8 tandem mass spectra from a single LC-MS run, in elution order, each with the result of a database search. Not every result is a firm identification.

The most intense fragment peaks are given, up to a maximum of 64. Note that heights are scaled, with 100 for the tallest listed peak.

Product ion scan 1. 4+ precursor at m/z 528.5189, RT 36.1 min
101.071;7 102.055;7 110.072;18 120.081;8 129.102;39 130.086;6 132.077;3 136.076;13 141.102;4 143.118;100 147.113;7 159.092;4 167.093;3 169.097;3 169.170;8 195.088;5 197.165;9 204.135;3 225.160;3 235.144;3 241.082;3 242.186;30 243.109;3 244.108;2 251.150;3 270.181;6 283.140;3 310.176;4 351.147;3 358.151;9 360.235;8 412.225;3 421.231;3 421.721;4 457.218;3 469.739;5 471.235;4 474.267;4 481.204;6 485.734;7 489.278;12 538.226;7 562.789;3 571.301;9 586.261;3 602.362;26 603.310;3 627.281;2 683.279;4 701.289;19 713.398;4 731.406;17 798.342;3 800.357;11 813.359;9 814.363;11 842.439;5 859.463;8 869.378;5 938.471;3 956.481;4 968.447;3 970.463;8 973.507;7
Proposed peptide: (cam)-IVYGHLDDPANQEIERGK (prob. 0.70); or anything else (prob. 0.30)
Interpreted peaks:
- 101.07: Imm-Q
- 102.06: Imm-E
- 110.07: Imm-H
- 129.10: y1-H2O
- 130.09: y1-NH3
- 136.08: Imm-Y
- 141.10: internal PA-CO
- 143.12: a1
- 147.11: y1
- 167.09: internal GH-CO
- 169.10: internal PA
- 195.09: internal GH
- 204.14: y2
- 242.19: a2
- 243.11: internal NQ
- 251.15: internal HL
- 270.18: b2
- 283.14: internal PAN
- 358.15: internal YGH
- 360.24: y3
- 421.23: y7-H2O++
- 421.72: y7-NH3++
- 457.22: internal VYGH
- 471.24: internal YGHL
- 481.20: internal HLDD
- 485.73: b8++
- 489.28: y4
- 562.79: y10-NH3++
- 571.30: y10++
- 602.36: y5
- 713.40: y6-H2O
- 731.41: y6
- 842.44: y7-NH3
- 859.46: y7
- 956.48: y8-NH3
- 970.46: b8
- 973.51: y8

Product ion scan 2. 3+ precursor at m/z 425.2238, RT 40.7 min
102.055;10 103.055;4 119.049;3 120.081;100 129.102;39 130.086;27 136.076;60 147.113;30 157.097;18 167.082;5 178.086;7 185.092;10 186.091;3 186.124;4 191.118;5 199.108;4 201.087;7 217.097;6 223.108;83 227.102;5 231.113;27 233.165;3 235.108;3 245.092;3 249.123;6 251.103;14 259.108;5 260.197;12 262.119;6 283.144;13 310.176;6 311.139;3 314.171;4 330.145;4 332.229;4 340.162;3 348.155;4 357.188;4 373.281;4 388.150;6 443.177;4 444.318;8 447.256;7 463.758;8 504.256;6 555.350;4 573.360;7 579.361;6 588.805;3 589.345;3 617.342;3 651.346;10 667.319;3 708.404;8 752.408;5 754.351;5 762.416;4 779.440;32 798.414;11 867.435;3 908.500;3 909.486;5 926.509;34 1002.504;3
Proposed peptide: PSYFAERLYK (prob. 0.99)
Modifications: none
Protein match: Annexin A4 (Anxa4, P97429)
Protein's organism: Mus musculus
Interpreted peaks:
- 102.06: Imm-E
- 120.08: Imm-F
- 129.10: y1-H2O
- 130.09: y1-NH3
- 136.08: Imm-Y
- 147.11: y1
- 157.10: a2
- 167.08: b2-H2O
- 185.09: b2
- 201.09: internal AE
- 223.11: internal SY-CO
- 251.10: internal SY
- 283.14: internal YF-CO
- 310.18: y2
- 311.14: internal YF
- 330.15: b3-H2O
- 348.16: b3
- 357.19: internal AER
- 463.76: y7++
- 504.26: internal FAER
- 579.36: y4
- 588.81: y9++
- 708.40: y5
- 762.42: y6-NH3
- 779.44: y6
- 908.50: y7-H2O
- 909.49: y7-NH3
- 926.51: y7

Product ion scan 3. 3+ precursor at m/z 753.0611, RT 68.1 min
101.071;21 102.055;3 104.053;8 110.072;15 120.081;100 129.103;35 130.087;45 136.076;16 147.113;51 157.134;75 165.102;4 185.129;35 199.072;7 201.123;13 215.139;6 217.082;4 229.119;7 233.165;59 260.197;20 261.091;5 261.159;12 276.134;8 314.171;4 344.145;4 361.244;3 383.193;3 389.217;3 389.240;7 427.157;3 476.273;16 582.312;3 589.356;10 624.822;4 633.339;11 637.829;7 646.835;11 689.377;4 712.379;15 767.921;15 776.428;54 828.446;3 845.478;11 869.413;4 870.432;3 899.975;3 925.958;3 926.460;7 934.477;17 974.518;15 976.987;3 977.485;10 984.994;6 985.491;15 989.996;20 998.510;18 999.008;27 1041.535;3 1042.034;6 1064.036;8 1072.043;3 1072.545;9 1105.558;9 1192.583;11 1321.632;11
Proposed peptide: LFQSNDPTLRRMC(cam)YLTIK selected as M+1 (prob. 0.90)
Modifications: carbamidomethylation on C13
Protein match: Coatomer subunit gamma-1 (Copg1, Q9QZE5)
Protein's organism: Mus musculus
Interpreted peaks:
- 101.07: Imm-Q
- 104.05: Imm-M
- 120.08: Imm-F
- 129.10: y1-H2O
- 130.09: y1-NH3
- 136.08: Imm-Y
- 147.11: y1
- 215.14: internal TL
- 233.17: a2
- 260.20: y2
- 261.16: b2
- 276.13: internal FQ
- 361.24: y3
- 389.22: b3
- 767.92: y12-NH3++
- 776.43: y12++
- 925.96: y15-NH3++
- 926.46: y15-NH3++ 13C
- 934.48: y15++
- 998.51: y16++
- 999.01: y16++ 13C
- 1072.04: y17++
- 1072.55: y17++ 13C

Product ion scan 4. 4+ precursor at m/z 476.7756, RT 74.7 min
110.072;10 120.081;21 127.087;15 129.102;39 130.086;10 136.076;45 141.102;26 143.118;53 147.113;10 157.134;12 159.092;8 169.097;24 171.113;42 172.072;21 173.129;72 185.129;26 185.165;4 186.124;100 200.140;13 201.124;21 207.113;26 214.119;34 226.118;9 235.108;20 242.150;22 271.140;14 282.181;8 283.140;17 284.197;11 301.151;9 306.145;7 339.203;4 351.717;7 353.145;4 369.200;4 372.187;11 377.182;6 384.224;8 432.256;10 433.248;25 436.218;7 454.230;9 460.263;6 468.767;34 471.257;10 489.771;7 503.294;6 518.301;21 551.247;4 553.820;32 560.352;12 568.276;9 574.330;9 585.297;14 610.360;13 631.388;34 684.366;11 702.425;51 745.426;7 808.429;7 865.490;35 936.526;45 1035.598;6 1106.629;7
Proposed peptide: NVSLGNVLAVAYAAKREK selected as M+1 (prob. 0.99)
Modifications: none
Interpreted peaks:
- 129.10: y1-H2O
- 130.09: y1-NH3
- 136.08: Imm-Y
- 143.12: internal LG-CO
- 147.11: y1
- 157.13: internal LA-CO
- 171.11: internal LG
- 172.07: internal GN
- 173.13: internal SL-CO
- 185.13: internal LA
- 186.12: a2
- 200.14: internal AK
- 201.12: internal SL
- 207.11: internal AY-CO
- 214.12: b2
- 235.11: internal AY
- 242.15: internal AVA
- 271.14: internal GNV
- 283.14: b3-H2O
- 284.20: internal VLA
- 301.15: b3
- 306.15: internal AYA
- 351.72: y6++
- 372.19: internal SLGN
- 377.18: internal AYAA
- 384.22: internal LGNV
- 432.26: y3
- 433.25: y7++
- 454.23: b5-NH3
- 468.77: y8++
- 471.26: b5
- 518.30: y9++
- 553.82: y10++
- 560.35: y4
- 568.28: b6-NH3
- 585.30: b6
- 610.36: y11++
- 631.39: y5
- 684.37: b7
- 702.43: y6
- 745.43: y14++
- 865.49: y7
- 936.53: y8
- 1035.60: y9
- 1106.63: y10

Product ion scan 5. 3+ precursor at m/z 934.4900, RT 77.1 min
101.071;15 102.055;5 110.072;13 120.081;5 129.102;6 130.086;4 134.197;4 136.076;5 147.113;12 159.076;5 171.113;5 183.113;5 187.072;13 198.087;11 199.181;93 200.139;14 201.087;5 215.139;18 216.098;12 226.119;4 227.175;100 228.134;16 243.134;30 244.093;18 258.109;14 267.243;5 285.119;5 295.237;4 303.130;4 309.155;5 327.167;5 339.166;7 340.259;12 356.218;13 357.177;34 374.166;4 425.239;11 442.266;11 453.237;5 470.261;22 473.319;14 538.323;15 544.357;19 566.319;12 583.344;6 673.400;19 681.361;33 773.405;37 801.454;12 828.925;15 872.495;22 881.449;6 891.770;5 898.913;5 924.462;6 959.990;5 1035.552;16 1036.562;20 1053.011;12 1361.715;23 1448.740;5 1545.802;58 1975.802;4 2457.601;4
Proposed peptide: ILLENLGEASSQPSPTQYAQEAARVK selected as M+1 (prob. 0.99)
Modifications: none
Protein match: Intermembrane lipid transfer protein VPS13C (Vps13c, Q8BX70)
Protein's organism: Mus musculus
Interpreted peaks:
- 101.07: Imm-Q
- 102.06: Imm-E
- 129.10: y1-H2O
- 130.09: y1-NH3
- 136.08: Imm-Y
- 147.11: y1
- 159.08: internal AS
- 171.11: internal LG
- 187.07: internal GE
- 198.09: internal SQ-H2O
- 199.18: a2
- 200.14: internal NL-CO
- 201.09: internal EA
- 215.14: internal LE-CO
- 216.10: internal SQ
- 226.12: internal QP
- 227.18: b2
- 228.13: internal NL
- 243.13: internal LE
- 244.09: internal EN
- 258.11: internal QE
- 285.12: internal SSQ-H2O
- 303.13: internal SSQ
- 309.16: internal PTQ-H2O
- 327.17: internal PTQ
- 339.17: internal LEN-H2O
- 340.26: b3
- 356.22: internal LLE
- 357.18: internal LEN
- 374.17: internal ASSQ
- 470.26: internal LLEN
- 473.32: y4
- 544.36: y5
- 566.32: b5-NH3
- 583.34: b5
- 673.40: y6
- 681.36: y12++
- 773.41: y14++
- 801.45: y7
- 828.93: y15-NH3++
- 872.50: y8
- 924.46: y17++
- 959.99: y18++
- 1035.55: y9
- 1036.56: y9 13C
- 1053.01: y20++
- 1361.72: y12
- 1448.74: y13
- 1545.80: y14

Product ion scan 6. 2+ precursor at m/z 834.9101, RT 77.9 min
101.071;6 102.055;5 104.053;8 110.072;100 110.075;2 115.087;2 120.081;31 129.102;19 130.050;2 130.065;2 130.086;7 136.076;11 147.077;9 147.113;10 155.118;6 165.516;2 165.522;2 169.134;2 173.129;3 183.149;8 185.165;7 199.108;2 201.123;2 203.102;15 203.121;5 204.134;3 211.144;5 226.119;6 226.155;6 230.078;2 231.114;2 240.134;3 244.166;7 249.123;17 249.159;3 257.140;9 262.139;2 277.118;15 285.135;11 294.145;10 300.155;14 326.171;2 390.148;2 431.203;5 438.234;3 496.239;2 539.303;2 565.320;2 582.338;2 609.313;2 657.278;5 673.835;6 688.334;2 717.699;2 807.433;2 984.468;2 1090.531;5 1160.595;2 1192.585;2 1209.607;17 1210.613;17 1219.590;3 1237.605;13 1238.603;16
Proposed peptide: EFMTPRQLSFHFQ selected as M+1 (prob. 0.40); or anything else (prob. 0.60)
Interpreted peaks:
- 101.07: Imm-Q
- 102.06: a1
- 104.05: Imm-M
- 110.07: Imm-H
- 120.08: Imm-F
- 130.05: y1-NH3
- 147.08: y1
- 173.13: internal LS-CO
- 199.11: internal TP
- 201.12: internal LS
- 249.12: a2
- 257.14: internal FH-CO
- 277.12: b2
- 285.14: internal FH
- 294.15: y2
- 390.15: b3-H2O
- 431.20: y3
- 582.34: internal PRQLS
- 1090.53: b9
- 1209.61: a10
- 1210.61: a10 13C
- 1219.59: b10-H2O
- 1237.61: b10
- 1238.60: b10 13C

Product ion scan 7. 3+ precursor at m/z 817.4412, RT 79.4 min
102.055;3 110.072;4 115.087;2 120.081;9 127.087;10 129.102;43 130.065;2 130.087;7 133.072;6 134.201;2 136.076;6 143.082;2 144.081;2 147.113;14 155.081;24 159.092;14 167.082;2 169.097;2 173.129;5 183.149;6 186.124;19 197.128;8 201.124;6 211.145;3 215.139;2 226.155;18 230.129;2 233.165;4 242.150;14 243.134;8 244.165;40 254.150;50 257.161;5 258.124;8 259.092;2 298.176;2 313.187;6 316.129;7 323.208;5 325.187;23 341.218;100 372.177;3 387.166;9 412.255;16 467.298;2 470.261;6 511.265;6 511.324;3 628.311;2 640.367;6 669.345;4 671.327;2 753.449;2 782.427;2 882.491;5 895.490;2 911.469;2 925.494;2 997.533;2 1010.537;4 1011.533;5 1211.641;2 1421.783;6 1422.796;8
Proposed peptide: TNQIGTVNDRLMHKLSVEAPPK selected as M+2 (prob. 0.85); or anything else (prob. 0.15)
Modifications: none
Protein match: IST1 homolog (Ist1, Q9CX00)
Protein's organism: Mus musculus
Interpreted peaks:
- 102.06: Imm-E
- 110.07: Imm-H
- 129.10: y1-H2O
- 130.09: y1-NH3
- 147.11: y1
- 226.16: y2-H2O
- 244.17: y2
- 323.21: y3-H2O
- 341.22: y3
- 412.26: y4
- 640.37: y6

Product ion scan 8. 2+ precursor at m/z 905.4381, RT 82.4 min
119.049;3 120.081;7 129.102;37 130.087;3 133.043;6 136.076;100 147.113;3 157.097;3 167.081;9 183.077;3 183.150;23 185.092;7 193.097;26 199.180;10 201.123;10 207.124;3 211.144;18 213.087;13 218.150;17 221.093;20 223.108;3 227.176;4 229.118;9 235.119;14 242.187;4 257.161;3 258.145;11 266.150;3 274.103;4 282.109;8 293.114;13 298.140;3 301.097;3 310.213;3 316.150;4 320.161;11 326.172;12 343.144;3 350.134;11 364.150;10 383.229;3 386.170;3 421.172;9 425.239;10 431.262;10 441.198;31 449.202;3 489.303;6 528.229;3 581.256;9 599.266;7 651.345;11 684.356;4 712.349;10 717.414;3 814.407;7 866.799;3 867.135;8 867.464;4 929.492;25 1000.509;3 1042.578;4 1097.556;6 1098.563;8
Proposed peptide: VGYEAC(cam)SLPDLDSALKA selected as M+1 (prob. 0.99)
Modifications: carbamidomethylation on C6
Protein match: Organic solute transporter subunit alpha (Slc51a, Q8R000)
Protein's organism: Mus musculus
Interpreted peaks:
- 129.10: a2
- 133.04: Imm-C(cam)
- 136.08: Imm-Y
- 157.10: b2
- 201.12: y2-NH3
- 218.15: y2
- 274.10: internal DSA
- 298.14: internal LDS-H2O
- 316.15: internal LDS
- 320.16: b3
- 326.17: internal LPD
- 350.13: internal GYE
- 364.15: internal YEA
- 421.17: internal GYEA
- 441.20: internal PDLD
- 449.20: b4
- 489.30: y5
- 528.23: internal PDLDS
- 599.27: internal PDLDSA
- 717.41: y7
- 929.49: y9
- 1042.58: y10

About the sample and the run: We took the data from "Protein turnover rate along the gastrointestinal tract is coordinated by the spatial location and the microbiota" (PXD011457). Derived from Mus musculus. Recorded for this sample: fraction: SAX fraction pH 3. Digestion: trypsin. Fragmentation method: HCD.